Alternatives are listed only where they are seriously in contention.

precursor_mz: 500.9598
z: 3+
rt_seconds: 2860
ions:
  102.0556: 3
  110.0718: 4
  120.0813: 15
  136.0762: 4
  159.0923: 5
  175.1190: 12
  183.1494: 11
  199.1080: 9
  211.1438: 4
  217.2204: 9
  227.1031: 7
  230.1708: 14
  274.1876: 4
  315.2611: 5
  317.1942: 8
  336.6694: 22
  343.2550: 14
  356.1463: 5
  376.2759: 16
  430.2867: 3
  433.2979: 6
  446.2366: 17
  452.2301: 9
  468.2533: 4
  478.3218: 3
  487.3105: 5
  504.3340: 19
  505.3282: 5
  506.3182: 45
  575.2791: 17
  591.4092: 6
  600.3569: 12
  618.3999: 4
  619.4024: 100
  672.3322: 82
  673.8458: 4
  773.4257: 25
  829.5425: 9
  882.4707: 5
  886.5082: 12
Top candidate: [+229.1629]-IYIPLPEEAAR
Confidence in the match: secure
Mods: a TMT 6/10/11-plex tag on the N-terminus
Elemental formula: C67[13C]4H114N15[15N]O19
Monoisotopic mass: 1499.8551 Da
Backbone bonds with an ion: 8 of 10
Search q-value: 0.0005
Protein match: Vacuolar protein sorting-associated protein 4A (Vps4a, Q793F9)
Position in protein: 289-299
Residues the ladder does not order: P4-L5
Fragment annotation: 619.40 = b3, 672.33 = y6, 506.32 = b2, 336.67 = y6^2+, 575.28 = y5, 446.24 = y4, 230.17 = cleaved tag, 343.26 = b1, 175.12 = y1, 183.15 = int. IP-CO, 829.54 = b5, 199.11 = int. PE-CO, 317.19 = y3, 227.10 = int. PE, 591.41 = a3, 882.47 = y8, 356.15 = int. PEE, 315.26 = a1, 136.08 = imm(Y), 211.14 = int. IP, 102.06 = imm(E), 478.32 = a2

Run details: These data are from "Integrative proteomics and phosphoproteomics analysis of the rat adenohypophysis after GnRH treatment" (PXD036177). The sample was obtained from Rattus norvegicus. Sample details: material: adenohypophysis; multiplexed conditions: negative control and GnRH (gonadorelin) treated. enzyme=trypsin. Fragmentation: HCD; instrument: Q Exactive HF.